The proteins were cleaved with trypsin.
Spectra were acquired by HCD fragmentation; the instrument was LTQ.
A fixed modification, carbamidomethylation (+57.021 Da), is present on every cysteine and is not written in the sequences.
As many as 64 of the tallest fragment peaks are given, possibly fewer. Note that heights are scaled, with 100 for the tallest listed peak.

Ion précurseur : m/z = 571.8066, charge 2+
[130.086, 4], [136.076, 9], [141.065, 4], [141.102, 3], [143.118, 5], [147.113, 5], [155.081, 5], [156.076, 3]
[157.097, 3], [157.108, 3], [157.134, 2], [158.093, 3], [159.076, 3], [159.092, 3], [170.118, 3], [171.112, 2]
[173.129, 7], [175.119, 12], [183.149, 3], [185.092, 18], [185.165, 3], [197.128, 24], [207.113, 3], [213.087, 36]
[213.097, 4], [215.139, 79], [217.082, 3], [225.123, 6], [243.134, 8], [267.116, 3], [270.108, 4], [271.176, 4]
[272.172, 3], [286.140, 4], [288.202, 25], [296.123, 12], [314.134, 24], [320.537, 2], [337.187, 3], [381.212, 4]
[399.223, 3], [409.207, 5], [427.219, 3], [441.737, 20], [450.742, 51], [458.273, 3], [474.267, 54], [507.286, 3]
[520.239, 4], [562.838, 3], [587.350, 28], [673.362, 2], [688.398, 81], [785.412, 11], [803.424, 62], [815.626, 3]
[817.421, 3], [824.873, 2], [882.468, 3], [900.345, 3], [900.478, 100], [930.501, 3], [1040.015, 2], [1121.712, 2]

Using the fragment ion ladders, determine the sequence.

Precursor neutral mass is 1141.599 Da (m/z 571.8066, charge state 2+).

The y series is read from the C-terminus and starts from water plus a proton (19.018):
y1 175.119: +156.101 = R
y2 288.202: +113.083 = L/I
y 474.267: +186.065 = maybe W, or A + D, or E + G; order not shown
y 587.350: +113.083 = L/I
y 688.398: +101.048 = T
y 803.424: +115.026 = D
y 900.478: +97.054 = P
Interval from the last y ion to the full peptide (MH+): 242.13 = maybe E + L/I, or K + N; order not shown

What the steps support is [242.13]PDTL[186.065]LR; they leave the rest open. Any L could be I.

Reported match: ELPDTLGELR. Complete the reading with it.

The gap of 242.13 is EL, calculated 242.127.
The gap of 186.065 is GE, calculated 186.064.
Peptide mass: 1141.598 Da (calculated).

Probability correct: 99%
Peak assignments:
y1 175.119
y2 288.202
y4 474.267
y5 587.350
y6 688.398
y7 803.424
y8 900.478
y8++ 450.742
y9++ 507.286
b2 243.134
y1-H2O 157.108
y1-NH3 158.093
y2-NH3 271.176
y7-H2O 785.412
y8-H2O 882.468
y8-H2O++ 441.737
b2-H2O 225.123
a2 215.139
int(LG-CO) 143.118
int(LG) 171.112
int(PD-CO) 185.092
int(PD) 213.087
int(DT) 217.082
int(PDT-H2O) 296.123
int(PDT) 314.134
int(LPDT) 427.219